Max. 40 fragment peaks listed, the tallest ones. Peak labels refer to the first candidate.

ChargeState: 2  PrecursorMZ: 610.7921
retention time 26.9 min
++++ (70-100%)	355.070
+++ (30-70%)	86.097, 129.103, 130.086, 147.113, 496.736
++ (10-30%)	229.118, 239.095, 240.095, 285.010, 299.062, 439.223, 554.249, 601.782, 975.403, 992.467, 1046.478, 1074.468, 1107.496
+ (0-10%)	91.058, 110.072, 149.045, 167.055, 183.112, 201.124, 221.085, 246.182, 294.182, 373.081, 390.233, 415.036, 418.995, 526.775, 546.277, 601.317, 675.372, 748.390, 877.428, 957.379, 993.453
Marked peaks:
- y1, 147.113
- y2, 246.182
- y4, 390.233
- y6, 675.372
- y8, 877.428
- y8++, 439.223
- y9, 992.467
- y9++, 496.736
- y10, 1107.496
- y10++, 554.249
- b2, 229.118
- b9, 975.403
- b10, 1074.468
- y1-H2O, 129.103
- y1-NH3, 130.086
- a2, 201.124
- a10, 1046.478
- prec-H2O++, 601.782
- Imm-L/I, 86.097
Best match: LDDSDREGSVK
Probability correct: 99%
Next best: none found
Modifications: none
Chemical formula: C48H81N15O22
Monoisotopic mass: 1219.5681 Da
Matched intensity: 59%
Protein match: Interferon-induced protein with tetratricopeptide repeats 5 (IFIT5, Q13325)
Position in protein: 187-197
Measured neutral mass: 1219.570 Da
Residues the ladder does not order: S4-D5, R6-E7, G8-S9

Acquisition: Species in the dataset: Homo sapiens and Mus musculus. The peptides result from digestion with trypsin. Spectra were acquired on Q Exactive.